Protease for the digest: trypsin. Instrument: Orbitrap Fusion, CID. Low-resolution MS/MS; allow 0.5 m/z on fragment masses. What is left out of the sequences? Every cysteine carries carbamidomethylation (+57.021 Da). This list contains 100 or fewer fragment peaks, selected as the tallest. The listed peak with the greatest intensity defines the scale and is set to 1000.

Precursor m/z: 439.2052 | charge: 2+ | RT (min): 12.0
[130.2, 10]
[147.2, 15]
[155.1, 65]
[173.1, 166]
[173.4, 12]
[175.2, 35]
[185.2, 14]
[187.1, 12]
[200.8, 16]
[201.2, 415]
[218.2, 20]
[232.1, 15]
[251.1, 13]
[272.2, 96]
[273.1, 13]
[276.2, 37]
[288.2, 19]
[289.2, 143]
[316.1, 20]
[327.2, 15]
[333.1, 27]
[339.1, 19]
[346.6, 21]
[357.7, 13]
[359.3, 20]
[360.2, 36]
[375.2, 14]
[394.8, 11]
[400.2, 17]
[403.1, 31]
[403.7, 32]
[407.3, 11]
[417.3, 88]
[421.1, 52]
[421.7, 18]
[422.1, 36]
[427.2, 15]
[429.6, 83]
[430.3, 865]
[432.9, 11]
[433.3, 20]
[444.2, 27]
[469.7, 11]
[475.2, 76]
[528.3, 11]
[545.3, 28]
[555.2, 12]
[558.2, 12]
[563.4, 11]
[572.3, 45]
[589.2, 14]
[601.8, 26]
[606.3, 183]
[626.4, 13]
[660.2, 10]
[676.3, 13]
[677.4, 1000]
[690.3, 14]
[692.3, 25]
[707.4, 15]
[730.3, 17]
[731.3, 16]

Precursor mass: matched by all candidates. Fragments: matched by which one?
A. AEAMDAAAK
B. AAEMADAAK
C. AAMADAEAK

Best fit: A
How many b and y ions match? 15 for A, 11 for B and 5 for C.

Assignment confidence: 0.99
Fragment assignments:
173.1 → a2
201.2 → b2
218.2 → y2
272.2 → b3
289.2 → y3
360.2 → y4
403.1 → b4
403.7 → y8 2+
430.3 → prec-H2O 2+
475.2 → y5
606.3 → y6
677.4 → y7